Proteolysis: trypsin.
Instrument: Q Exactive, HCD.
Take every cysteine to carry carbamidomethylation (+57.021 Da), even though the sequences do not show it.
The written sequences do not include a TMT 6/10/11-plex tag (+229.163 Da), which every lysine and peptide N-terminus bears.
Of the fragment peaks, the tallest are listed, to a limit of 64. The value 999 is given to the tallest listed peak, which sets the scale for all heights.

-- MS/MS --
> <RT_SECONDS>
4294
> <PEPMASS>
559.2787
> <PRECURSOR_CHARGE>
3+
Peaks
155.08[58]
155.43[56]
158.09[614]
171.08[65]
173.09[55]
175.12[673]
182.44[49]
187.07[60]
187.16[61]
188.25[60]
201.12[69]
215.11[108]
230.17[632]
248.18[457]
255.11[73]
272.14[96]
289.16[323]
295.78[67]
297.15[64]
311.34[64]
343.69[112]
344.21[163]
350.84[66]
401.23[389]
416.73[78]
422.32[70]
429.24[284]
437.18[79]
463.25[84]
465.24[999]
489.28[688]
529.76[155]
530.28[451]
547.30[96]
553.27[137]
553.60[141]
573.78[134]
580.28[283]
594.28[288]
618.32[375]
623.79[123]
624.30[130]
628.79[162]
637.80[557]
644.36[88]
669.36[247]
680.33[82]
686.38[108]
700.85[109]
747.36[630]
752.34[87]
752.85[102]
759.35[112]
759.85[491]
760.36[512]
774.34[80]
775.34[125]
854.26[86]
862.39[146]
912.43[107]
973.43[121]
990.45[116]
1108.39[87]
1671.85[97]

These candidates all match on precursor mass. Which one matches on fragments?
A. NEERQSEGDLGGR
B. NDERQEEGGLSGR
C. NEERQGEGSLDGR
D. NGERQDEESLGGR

Option D, NGERQDEESLGGR. In terms of matched b and y ions, the counts are 5 for A, 4 for B, 2 for C and 17 for D.

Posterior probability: 99%
Peak assignments:
- b6++, 465.24
- y5, 489.28
- y1, 175.12
- cleaved tag, 230.17
- y7, 747.36
- y1-NH3, 158.09
- b9++, 637.80
- b3, 530.28
- b2, 401.23
- y6, 618.32
- y3, 289.16
- b8++, 594.28
- b4-NH3, 669.36
- b1, 344.21
- b9-H2O++, 628.79
- b7++, 529.76
- y8, 862.39
- precursor-NH3+++, 553.60
- precursor-H2O+++, 553.27
- y10++, 573.78
- y9-NH3, 973.43
- y9, 990.45
- b4++, 343.69
- y2-NH3, 215.11
- b4, 686.38
- b6-NH3, 912.43
- y3-NH3, 272.14
- int(SL), 201.12
- int(GE), 187.07